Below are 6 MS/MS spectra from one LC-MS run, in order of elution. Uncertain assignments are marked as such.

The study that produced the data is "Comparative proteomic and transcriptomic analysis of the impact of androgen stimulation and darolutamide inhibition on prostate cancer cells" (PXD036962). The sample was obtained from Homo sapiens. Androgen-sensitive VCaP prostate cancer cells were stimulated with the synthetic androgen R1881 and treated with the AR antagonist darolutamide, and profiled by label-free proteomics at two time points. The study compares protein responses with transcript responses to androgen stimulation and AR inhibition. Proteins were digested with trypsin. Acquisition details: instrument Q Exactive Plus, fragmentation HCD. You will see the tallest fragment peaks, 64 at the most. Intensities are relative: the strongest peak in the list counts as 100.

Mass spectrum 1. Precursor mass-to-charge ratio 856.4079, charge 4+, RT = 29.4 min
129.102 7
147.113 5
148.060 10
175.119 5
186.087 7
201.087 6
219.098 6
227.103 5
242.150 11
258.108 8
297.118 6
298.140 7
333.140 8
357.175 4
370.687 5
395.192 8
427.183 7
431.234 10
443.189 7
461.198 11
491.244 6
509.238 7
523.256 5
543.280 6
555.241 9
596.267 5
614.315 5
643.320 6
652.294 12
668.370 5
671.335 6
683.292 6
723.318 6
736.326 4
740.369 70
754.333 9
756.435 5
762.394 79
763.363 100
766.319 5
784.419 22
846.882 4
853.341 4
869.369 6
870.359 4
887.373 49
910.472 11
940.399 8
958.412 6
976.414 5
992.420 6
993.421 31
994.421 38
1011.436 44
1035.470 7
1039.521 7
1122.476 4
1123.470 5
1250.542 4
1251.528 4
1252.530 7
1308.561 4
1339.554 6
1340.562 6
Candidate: none found
Measured neutral mass: 3421.602 Da

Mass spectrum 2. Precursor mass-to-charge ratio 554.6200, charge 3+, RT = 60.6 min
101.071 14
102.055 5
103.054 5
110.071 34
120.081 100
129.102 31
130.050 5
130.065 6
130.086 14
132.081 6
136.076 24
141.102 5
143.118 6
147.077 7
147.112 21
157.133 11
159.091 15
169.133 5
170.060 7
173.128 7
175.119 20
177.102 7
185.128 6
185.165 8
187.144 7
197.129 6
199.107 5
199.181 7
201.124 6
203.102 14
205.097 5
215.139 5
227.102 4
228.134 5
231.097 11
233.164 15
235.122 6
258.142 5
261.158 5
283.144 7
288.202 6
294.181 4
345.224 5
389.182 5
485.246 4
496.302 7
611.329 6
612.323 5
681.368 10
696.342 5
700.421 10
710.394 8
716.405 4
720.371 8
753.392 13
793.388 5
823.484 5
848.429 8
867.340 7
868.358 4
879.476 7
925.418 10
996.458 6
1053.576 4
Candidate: WGTAHGSIVPYQAFK 60%
Measured neutral mass: 1660.838 Da
Peak annotations:
101.071 14 imm(Q)
102.055 5 none
103.054 5 none
110.071 34 imm(H)
120.081 100 imm(F)
129.102 31 y1-H2O+
130.050 5 none
130.065 6 none
130.086 14 y1-NH3+
132.081 6 none
136.076 24 imm(Y)
141.102 5 none
143.118 6 none
147.077 7 none
147.112 21 y1+
157.133 11 none
159.091 15 imm(W)
169.133 5 none
170.060 7 none
173.128 7 none
175.119 20 none
177.102 7 none
185.128 6 none
185.165 8 none
187.144 7 none
197.129 6 none
199.107 5 none
199.181 7 none
201.124 6 none
203.102 14 none
205.097 5 none
215.139 5 none
227.102 4 none
228.134 5 none
231.097 11 none
233.164 15 none
235.122 6 none
258.142 5 none
261.158 5 none
283.144 7 none
288.202 6 none
294.181 4 y2+
345.224 5 none
389.182 5 int(PYQ)
485.246 4 none
496.302 7 none
611.329 6 none
612.323 5 none
681.368 10 none
696.342 5 none
700.421 10 none
710.394 8 none
716.405 4 none
720.371 8 none
753.392 13 y6+
793.388 5 none
823.484 5 none
848.429 8 none
867.340 7 none
868.358 4 none
879.476 7 none
925.418 10 none
996.458 6 none
1053.576 4 none

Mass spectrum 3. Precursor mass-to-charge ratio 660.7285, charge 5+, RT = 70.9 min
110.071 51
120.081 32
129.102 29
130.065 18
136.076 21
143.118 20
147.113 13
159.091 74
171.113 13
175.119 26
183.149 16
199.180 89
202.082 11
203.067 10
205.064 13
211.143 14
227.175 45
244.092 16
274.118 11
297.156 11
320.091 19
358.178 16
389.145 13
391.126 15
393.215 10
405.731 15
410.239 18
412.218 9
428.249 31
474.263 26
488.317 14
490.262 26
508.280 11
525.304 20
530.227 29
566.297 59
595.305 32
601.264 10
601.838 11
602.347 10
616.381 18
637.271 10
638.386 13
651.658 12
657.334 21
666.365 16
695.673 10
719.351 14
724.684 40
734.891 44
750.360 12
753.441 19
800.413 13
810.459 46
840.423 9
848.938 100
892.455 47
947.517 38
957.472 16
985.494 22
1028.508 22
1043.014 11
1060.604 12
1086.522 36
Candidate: unidentified
Measured neutral mass: 3298.606 Da

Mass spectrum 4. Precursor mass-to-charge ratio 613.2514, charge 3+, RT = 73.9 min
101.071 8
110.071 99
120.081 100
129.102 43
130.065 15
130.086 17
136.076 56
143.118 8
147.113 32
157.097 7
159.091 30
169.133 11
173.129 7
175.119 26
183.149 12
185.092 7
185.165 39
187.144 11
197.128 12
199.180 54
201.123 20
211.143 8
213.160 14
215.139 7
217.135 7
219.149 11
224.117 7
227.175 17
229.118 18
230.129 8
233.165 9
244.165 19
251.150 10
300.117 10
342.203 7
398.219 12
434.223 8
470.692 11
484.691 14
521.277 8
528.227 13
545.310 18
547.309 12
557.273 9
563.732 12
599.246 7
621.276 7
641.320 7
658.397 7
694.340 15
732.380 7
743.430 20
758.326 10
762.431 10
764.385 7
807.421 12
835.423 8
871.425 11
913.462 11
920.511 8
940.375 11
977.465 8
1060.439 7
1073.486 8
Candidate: not identified
Measured neutral mass: 1836.732 Da

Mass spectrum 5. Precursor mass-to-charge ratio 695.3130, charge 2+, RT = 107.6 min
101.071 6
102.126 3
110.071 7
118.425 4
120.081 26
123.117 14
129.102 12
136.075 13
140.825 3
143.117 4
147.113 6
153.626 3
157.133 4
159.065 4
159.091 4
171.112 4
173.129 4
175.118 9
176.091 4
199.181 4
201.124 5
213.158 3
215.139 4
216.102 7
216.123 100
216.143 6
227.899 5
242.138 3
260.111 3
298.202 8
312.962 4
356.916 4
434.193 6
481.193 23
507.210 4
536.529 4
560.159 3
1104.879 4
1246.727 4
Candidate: no reliable match
Measured neutral mass: 1388.611 Da

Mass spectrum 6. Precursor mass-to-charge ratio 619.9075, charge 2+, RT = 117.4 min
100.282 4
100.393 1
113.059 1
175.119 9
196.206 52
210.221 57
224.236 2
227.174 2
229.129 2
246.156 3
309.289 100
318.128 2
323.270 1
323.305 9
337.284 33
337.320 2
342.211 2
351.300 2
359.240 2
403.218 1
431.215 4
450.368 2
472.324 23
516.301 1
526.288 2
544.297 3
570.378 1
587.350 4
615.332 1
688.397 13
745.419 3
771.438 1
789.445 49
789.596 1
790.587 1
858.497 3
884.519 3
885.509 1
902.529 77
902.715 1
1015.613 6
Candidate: no reliable match
Measured neutral mass: 1237.800 Da